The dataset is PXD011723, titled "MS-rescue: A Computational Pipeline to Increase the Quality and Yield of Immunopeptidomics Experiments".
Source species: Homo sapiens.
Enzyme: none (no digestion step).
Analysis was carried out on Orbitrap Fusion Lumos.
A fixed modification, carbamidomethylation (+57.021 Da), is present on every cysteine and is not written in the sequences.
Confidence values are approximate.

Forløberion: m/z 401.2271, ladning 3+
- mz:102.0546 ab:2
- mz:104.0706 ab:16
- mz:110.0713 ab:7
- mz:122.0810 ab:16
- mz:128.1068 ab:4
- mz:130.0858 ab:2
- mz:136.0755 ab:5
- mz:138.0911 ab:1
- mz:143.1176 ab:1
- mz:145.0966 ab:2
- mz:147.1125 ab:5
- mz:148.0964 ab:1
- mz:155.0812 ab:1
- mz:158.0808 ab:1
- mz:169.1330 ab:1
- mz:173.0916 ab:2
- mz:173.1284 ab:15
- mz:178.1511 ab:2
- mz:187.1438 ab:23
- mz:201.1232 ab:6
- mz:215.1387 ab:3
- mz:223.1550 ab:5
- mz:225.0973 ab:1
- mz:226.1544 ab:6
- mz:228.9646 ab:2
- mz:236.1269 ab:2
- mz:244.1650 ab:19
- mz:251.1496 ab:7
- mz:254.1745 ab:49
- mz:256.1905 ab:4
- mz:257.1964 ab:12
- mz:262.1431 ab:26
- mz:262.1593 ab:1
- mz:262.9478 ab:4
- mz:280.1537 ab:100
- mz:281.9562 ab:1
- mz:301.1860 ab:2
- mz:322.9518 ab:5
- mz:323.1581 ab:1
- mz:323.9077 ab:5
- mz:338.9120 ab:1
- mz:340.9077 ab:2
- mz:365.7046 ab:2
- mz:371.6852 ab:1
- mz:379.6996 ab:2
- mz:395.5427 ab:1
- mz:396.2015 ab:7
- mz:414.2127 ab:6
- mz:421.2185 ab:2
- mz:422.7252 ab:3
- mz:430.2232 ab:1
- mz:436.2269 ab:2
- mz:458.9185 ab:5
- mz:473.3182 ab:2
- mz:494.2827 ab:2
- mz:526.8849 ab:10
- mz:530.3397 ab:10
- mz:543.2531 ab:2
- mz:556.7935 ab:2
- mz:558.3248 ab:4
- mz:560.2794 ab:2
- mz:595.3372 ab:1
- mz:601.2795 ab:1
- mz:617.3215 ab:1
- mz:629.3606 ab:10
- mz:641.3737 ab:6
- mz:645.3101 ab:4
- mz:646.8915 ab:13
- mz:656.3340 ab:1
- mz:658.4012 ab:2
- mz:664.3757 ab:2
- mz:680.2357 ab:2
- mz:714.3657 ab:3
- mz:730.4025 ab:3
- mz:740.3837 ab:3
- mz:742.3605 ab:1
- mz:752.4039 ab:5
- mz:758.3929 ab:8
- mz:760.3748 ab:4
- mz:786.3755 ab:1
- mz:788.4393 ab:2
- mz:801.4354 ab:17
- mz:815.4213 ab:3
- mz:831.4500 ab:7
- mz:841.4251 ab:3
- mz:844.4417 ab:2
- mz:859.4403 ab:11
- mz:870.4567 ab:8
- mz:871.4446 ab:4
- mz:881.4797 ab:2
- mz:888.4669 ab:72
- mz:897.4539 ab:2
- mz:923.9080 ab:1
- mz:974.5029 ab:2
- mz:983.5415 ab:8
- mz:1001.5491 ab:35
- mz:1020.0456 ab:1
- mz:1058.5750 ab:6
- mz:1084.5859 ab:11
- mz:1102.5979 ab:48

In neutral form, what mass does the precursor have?
Multiplying (m/z − 1.00728) by 3 gives a neutral mass of 1200.659 Da.

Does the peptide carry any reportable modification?
Modifications to report: none.

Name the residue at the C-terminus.
Lysine, i.e. K.

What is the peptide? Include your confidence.
VTISHRYTPK
Match confidence: secure, 99%

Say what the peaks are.
m/z 888.4669: y7
m/z 1102.5979: y9
m/z 1001.5491: y8
m/z 244.1650: y2
m/z 801.4354: y6
m/z 173.1284: a2
m/z 1084.5859: y9-18
m/z 870.4567: y7-18
m/z 983.5415: y8-18
m/z 110.0713: immonium H
m/z 201.1232: b2
m/z 226.1544: y2-18
m/z 147.1125: y1
m/z 136.0755: immonium Y
m/z 871.4446: y7-17
m/z 664.3757: y5
m/z 130.0858: y1-17
m/z 421.2185: int(RYT)
m/z 494.2827: int(ISHR)
m/z 436.2269: y7-17^2
Probably co-isolated: HLYEQGGRLK [z=3] - b2 251.1496, b3 414.2127, y4 473.3182, y5 530.3397, b4 543.2531, y6 658.4012